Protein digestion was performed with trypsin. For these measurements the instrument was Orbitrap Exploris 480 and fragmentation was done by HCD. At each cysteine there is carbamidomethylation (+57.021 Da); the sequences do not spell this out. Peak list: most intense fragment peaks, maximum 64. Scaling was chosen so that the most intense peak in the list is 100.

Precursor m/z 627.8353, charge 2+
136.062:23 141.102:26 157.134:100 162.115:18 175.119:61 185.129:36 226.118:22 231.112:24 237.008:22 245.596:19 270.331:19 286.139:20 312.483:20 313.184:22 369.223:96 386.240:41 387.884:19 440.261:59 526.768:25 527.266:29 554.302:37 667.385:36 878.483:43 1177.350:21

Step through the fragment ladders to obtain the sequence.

The 2+ precursor ion, m/z 627.8353, has neutral mass 1253.656 Da.

y series, C-terminal residue first, counted from water plus a proton (19.018):
y1 175.119: +156.101 = R
y3 369.223: +194.104 = a gap consistent with P + P
y4 440.261: +71.038 = A
y5 554.302: +114.041 = N
y6 667.385: +113.083 = L/I
From the last y ion up to MH+: 587.28 = an open gap

b fragments, read from the N-terminus, starting with one proton (1.007):
b2 185.129: +184.122 = a gap that may be A + L/I (this step gives no order)
b3 313.184: +128.055 = Q

Joining the ladders at b 313.184 and y 667.385: 275.10 = a gap that may be M(+15.99) + Q (this step gives no order)

These singly charged ions give only part of the sequence: <184.122>Q<275.10>LNA<194.104>R. Leu and Ile weigh the same, so both are written L.

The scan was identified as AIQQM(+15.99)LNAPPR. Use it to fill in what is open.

AI accounts for the 184.122 gap (calc. 184.121).
QM(+15.99) accounts for the 275.10 gap (calc. 275.094).
PP accounts for the 194.104 gap (calc. 194.106).
Peptide mass: 1253.655 Da (calculated).

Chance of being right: 99%
Ion assignments: 157.134: a2+; 175.119: y1+; 185.129: b2+; 313.184: b3+; 369.223: y3+; 440.261: y4+; 527.266: y9-NH3++; 554.302: y5+; 667.385: y6+; 878.483: y8-CH4SO+